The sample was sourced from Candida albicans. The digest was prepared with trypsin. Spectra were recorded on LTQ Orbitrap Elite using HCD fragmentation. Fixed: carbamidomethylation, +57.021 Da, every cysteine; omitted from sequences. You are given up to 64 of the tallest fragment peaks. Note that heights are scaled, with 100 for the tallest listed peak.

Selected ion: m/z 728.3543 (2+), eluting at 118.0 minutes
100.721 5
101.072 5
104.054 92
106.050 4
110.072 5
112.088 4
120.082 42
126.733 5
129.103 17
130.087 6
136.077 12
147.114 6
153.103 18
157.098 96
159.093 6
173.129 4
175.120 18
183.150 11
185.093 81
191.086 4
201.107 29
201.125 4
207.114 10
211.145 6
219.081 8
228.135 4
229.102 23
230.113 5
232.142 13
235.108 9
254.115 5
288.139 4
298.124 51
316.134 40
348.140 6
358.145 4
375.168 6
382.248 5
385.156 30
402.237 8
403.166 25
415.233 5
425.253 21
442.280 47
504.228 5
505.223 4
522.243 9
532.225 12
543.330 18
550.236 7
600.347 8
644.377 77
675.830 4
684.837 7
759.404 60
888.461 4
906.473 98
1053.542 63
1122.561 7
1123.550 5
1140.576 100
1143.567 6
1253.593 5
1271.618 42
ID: SPMSFFDTTPIGR
Posterior probability: 99%
Could also be: -
Mods: none; Explained intensity: 87%; Bond coverage: 11 of 12; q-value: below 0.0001; Order not shown by the fragments: P10-I11
Identified fragments: 1140.576 y10; 906.473 y8; 157.098 a2; 104.054 imm(M); 185.093 b2; 644.377 y6; 1053.542 y9; 759.404 y7; 298.124 b3-H2O; 442.280 y4; 120.082 imm(F); 1271.618 y11; 316.134 b3; 385.156 b4-H2O; 201.107 PM-CO internal; 403.166 b4; 229.102 PM internal; 425.253 y4-NH3; 543.330 y5; 175.120 y1; 232.142 y2; 532.225 b5-H2O; 183.150 PI-CO internal; 207.114 SF-CO internal; 235.108 SF internal; 522.243 a5; 219.081 MS internal; 684.837 y12^2; 550.236 b5; 1122.561 y10-H2O; 211.145 PI internal; 1123.550 y10-NH3; 112.088 imm(R-NH3); 888.461 y8-H2O; 288.139 a3; 675.830 y12-H2O^2; 191.086 MS-CO internal